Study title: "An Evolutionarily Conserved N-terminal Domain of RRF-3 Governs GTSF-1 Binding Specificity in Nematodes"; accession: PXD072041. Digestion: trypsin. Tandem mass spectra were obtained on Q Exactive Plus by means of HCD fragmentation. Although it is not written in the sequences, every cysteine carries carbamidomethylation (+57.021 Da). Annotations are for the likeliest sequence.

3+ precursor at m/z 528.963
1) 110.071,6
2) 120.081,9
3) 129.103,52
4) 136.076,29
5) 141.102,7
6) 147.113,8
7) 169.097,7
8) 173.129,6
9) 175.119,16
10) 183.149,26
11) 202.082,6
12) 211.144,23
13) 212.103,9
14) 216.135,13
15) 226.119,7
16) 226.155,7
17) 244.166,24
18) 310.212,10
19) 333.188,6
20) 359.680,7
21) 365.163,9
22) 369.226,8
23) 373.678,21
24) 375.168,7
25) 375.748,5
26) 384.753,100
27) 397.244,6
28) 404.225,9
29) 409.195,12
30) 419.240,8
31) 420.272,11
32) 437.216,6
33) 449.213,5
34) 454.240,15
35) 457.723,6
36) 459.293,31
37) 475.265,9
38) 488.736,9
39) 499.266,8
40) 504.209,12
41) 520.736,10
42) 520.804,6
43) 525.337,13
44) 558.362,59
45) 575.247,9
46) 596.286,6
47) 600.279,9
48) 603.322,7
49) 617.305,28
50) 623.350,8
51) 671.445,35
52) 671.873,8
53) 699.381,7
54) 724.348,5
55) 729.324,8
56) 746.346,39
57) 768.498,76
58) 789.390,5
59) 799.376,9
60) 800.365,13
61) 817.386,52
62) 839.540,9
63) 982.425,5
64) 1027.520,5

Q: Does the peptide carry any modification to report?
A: None to report.

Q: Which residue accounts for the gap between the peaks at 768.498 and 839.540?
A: gap=71.042; residue=alanine (A); residue mass=71.037

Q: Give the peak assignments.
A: y1-H2O = 129.103; immonium Y = 136.076; int. AP-CO = 141.102; y1 = 147.113; int. AP = 169.097; int. PL-CO = 183.149; int. PL = 211.144; int. NP = 212.103; int. SK = 216.135; b2-NH3 = 226.119; y2-H2O = 226.155; y2 = 244.166; int. PLV = 310.212; b6-NH3++ = 365.163; b6++ = 373.678; int. PNY = 375.168; y7-H2O++ = 375.748; y7++ = 384.753; int. PLVS = 397.244; b7++ = 409.195; y8++ = 420.272; b4-NH3 = 437.216; b8-NH3++ = 449.213; b4 = 454.240; b8++ = 457.723; y4 = 459.293; int. PNYE = 504.209; int. PLVSK = 525.337; y5 = 558.362; int. PNYEA = 575.247; b5-NH3 = 600.279; b5 = 617.305; y11++ = 623.350; y6 = 671.445; y12++ = 671.873; b6-NH3 = 729.324; b6 = 746.346; y7 = 768.498; a7 = 789.390; b7-H2O = 799.376; b7-NH3 = 800.365; b7 = 817.386; y8 = 839.540; b9 = 1027.520

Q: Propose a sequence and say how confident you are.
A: KNPNYEAPLVSKPK
Reliability: confident

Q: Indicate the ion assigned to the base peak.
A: The identity of the m/z 384.753 peak is y7++: the last 7 residues (PLVSKPK), charge 2+.

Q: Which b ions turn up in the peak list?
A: b4, b5, b6, b7, b8 and b9.